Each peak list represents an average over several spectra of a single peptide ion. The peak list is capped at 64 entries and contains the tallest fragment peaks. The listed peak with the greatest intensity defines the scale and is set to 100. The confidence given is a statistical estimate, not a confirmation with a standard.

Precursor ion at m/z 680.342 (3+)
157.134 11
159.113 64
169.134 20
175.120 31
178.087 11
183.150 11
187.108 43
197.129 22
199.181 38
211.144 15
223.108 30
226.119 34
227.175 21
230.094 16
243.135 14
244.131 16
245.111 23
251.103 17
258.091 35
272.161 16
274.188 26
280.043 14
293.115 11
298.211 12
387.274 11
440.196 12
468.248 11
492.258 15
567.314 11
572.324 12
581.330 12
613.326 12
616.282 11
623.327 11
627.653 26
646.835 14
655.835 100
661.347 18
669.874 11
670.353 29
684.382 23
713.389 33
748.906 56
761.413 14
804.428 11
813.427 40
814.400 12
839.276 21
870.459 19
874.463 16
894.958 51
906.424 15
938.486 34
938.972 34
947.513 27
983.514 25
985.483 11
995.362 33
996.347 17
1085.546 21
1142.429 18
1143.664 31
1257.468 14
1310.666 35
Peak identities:
mz,ion
655.835,y11²⁺
1310.666,y11
175.120,y1
627.653,y16³⁺
684.382,y6
1085.546,y9
870.459,y7
646.835,y11-H2O²⁺
616.282,b6
Best match: ASPC[Carbamidomethyl]LSIPQSQWGHTLTR
Confidence in the match: highly likely, 90%
Other contenders: YSYEASLMALHDRDVIR, less likely, 5%
Mods: carbamidomethylation on C4
Chemical formula: C88H139N27O27S
Monoisotopic mass: 2038.0054 Da
Share of listed intensity explained: 19%
Residues the ladder does not order: A1-S2, P3-S6, P8-Q9, S10-Q11, G13-T17

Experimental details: Sample origin: Escherichia coli. The fragments were produced by HCD.